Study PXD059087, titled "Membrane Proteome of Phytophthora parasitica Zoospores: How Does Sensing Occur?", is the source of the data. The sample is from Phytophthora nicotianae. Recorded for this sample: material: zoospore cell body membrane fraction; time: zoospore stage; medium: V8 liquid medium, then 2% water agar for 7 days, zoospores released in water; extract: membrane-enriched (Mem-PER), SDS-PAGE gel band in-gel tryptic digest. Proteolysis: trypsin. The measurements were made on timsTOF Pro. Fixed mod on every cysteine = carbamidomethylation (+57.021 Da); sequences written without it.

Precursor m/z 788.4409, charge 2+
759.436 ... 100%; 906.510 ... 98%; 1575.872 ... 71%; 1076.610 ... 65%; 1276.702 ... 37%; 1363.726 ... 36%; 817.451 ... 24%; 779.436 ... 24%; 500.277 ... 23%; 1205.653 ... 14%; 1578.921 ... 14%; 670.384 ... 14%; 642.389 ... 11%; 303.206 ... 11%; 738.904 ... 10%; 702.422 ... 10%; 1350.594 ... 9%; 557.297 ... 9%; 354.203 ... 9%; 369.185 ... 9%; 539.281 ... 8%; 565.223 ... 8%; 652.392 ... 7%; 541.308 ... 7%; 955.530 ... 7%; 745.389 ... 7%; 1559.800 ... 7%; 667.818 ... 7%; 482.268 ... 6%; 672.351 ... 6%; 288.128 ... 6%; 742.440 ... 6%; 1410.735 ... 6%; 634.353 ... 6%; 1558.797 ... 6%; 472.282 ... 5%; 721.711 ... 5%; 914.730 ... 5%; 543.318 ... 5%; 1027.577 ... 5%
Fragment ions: 303.206: y3 +GVK; 702.422: y8; 759.436: y9 +G; 906.510: y10 +F; 1076.610: y12 +GL; 1205.653: y13 +E; 1276.702: y14 +A; 1363.726: y15 +S; 738.904: y16(2+) +L; 500.277: b5; 557.297: b6 +G; 670.384: b7 +L; 817.451: b8 +F; 482.268: b5-H2O; 539.281: b6-H2O; 472.282: a5; 642.389: a7; 779.436: prec-H2O(2+)
Top hit: VLSAEGLFGGTGAIGVK
Probability correct: 0.99
Competing matches: none found
Modifications: none | Elemental formula: C71H118N18O22 | Precursor mass error: +0.3 ppm | Matched intensity: 70% | Backbone bonds with an ion: 10 of 16 | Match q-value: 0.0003 | Observed mass: 1574.867 Da | Order not shown by the fragments: G10-I14, G15-K17